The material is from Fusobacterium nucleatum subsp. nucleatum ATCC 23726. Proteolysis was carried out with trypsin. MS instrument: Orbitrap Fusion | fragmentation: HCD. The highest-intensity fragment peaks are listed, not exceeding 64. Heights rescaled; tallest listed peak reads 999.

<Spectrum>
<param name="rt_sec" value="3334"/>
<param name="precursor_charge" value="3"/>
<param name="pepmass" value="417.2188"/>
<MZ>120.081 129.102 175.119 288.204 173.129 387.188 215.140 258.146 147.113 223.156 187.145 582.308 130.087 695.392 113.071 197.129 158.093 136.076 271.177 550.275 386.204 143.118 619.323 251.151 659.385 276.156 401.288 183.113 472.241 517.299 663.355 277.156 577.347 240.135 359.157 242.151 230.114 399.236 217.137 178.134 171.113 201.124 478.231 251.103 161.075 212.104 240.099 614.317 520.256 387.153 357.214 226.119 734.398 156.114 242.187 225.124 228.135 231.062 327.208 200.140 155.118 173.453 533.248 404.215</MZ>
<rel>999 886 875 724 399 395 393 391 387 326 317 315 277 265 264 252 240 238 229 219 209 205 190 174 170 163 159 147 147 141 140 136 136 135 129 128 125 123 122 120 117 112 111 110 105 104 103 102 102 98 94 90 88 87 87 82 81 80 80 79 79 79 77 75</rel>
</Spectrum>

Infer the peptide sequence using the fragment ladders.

The precursor at m/z 417.2188, charge 3+, has a neutral mass of 1248.635 Da.

Reading the y ions from the C-terminus, with water plus a proton (19.018) as the start:
y1 147.113: +128.095 = K
y2 276.156: +129.043 = E
y3 404.215: +128.059 = Q
y4 517.299: +113.084 = L/I
Between the last y ion and the whole peptide (MH+): 732.34 = residues left unassigned

b series, N-terminal residue first, counted from a proton (1.007):
b2 242.187: +241.180 = a gap that could be K + L/I
b3 357.214: +115.027 = D
b4 472.241: +115.027 = D

Between the cleavages of b 472.241 and y 517.299, by the precursor mass: 261.11 = a gap that could be F + N

These steps get as far as <gap 241.180>DD<gap 261.11>LQEK, leaving the gaps open. L stands for leucine or isoleucine, which have the same mass.

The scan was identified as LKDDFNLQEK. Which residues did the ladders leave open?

LK accounts for the 241.180 gap (calc. 241.179).
FN accounts for the 261.11 gap (calc. 261.111).
The whole peptide comes to 1248.635 Da, against 1248.635 measured.

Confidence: 99%
Fragment annotation:
m/z 120.081: immonium F
m/z 129.102: y1-H2O
m/z 387.188: y3-NH3
m/z 258.146: y2-H2O
m/z 147.113: y1
m/z 130.087: y1-NH3
m/z 386.204: y3-H2O
m/z 276.156: y2
m/z 472.241: b4
m/z 517.299: y4
m/z 359.157: int KDD
m/z 614.317: y5-NH3
m/z 357.214: b3
m/z 242.187: b2
m/z 404.215: y3